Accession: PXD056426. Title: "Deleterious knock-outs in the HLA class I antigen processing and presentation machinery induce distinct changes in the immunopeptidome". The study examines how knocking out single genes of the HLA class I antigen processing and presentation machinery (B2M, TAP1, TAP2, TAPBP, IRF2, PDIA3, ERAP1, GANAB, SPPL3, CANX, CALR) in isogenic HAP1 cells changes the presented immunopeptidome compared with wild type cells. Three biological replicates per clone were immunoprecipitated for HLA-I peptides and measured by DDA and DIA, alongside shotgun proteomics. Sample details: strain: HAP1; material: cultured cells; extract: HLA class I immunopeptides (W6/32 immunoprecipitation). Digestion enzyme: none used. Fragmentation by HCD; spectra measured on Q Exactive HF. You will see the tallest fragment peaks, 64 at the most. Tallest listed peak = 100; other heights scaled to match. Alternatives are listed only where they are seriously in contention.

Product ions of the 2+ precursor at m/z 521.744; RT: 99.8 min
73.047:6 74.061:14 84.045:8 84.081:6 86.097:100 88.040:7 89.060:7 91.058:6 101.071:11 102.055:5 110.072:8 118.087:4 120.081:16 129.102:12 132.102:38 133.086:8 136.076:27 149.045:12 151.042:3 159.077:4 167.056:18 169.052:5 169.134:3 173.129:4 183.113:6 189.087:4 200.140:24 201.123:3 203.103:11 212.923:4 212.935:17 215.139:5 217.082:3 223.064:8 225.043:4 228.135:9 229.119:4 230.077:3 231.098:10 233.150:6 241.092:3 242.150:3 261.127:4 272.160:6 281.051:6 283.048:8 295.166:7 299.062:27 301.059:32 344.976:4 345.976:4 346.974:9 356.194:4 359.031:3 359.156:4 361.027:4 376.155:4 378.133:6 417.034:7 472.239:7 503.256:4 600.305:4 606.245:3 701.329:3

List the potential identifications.
TEM[+15.9949]LDFGTL [near certain]

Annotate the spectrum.
74.061 [a1], 84.045 [immonium E-H2O], 86.097 [immonium L/I], 88.040 [immonium D], 102.055 [immonium E], 120.081 [immonium F], 132.102 [y1], 203.103 [a2], 215.139 [y2-H2O], 231.098 [b2], 233.150 [y2], 272.160 [y3-H2O], 376.155 [internal-M[+15.9949]LD], 378.133 [b3], 606.245 [b5]

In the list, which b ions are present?
b2, b3 and b5.

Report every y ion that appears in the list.
y1 and y2.

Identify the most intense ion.
The peak at m/z 86.097 is assigned to immonium L/I, which represents the immonium ion of leucine or isoleucine.